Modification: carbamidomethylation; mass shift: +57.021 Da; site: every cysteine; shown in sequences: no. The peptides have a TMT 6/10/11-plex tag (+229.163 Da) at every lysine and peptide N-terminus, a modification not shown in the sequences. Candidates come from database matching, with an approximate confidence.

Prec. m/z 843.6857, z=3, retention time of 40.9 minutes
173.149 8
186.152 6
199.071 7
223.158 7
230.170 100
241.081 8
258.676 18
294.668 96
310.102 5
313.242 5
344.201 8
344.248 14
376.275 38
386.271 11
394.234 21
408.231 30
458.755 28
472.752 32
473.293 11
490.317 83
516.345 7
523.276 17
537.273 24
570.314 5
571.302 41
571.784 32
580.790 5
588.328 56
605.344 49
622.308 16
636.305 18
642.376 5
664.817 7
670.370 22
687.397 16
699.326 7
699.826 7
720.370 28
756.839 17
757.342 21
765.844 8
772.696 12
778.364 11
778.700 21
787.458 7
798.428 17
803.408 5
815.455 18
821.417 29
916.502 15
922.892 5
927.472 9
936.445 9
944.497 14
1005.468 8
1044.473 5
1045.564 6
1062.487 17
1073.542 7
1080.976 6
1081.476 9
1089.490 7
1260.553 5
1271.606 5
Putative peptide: RSDVQEES(+79.97)EGS(+79.97)DTDDNK (fairly high)
Error: -0.2 ppm; Explained intensity: 73%; Protein: Tyrosine-protein kinase BAZ1B (BAZ1B, Q9UIG0); Residues: 698-714; Taxon: Homo sapiens; Neutral mass: 2528.035 Da; Order not fixed by the main ion series: S2-D3, S8-S11
Peaks accounted for:
173.149 8 none
186.152 6 none
199.071 7 none
223.158 7 none
230.170 100 cleaved tag
241.081 8 none
258.676 18 none
294.668 96 b3(2+)
310.102 5 none
313.242 5 none
344.201 8 b4(2+)
344.248 14 none
376.275 38 y1
386.271 11 b1
394.234 21 none
408.231 30 b5(2+)
458.755 28 none
472.752 32 b6(2+)
473.293 11 y2-NH3
490.317 83 y2
516.345 7 none
523.276 17 none
537.273 24 b7(2+)
570.314 5 b3-H2O
571.302 41 b3-NH3
571.784 32 b8-H3PO4(2+)
580.790 5 none
588.328 56 b3
605.344 49 y3
622.308 16 none
636.305 18 b9-H3PO4(2+)
642.376 5 none
664.817 7 b10-H3PO4(2+)
670.370 22 b4-NH3
687.397 16 b4
699.326 7 none
699.826 7 none
720.370 28 y4
756.839 17 none
757.342 21 none
765.844 8 none
772.696 12 none
778.364 11 none
778.700 21 none
787.458 7 a5
798.428 17 b5-NH3
803.408 5 y5-H2O
815.455 18 b5
821.417 29 y5
916.502 15 a6
922.892 5 none
927.472 9 b6-NH3
936.445 9 y6
944.497 14 b6
1005.468 8 y7-H3PO4
1044.473 5 none
1045.564 6 none
1062.487 17 y8-H3PO4
1073.542 7 b7
1080.976 6 none
1081.476 9 none
1089.490 7 none
1260.553 5 none
1271.606 5 b9-H3PO4

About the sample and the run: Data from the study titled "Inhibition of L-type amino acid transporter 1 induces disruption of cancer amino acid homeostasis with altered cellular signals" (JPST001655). The sample was sourced from Homo sapiens. Tryptic phosphopeptides enriched by Fe(III)-IMAC, TMT 10-plex labeled, mixed, high pH C18 fractionated; nano LC-MS/MS on Q Exactive, MS2-based TMT quantitation. Sample details: material: biliary tract cancer cells; strain: KKU-100; time: 15 min; extract: Fe(III)-IMAC phosphopeptide enrichment. Protein digestion was performed with trypsin. Instrument = Q Exactive.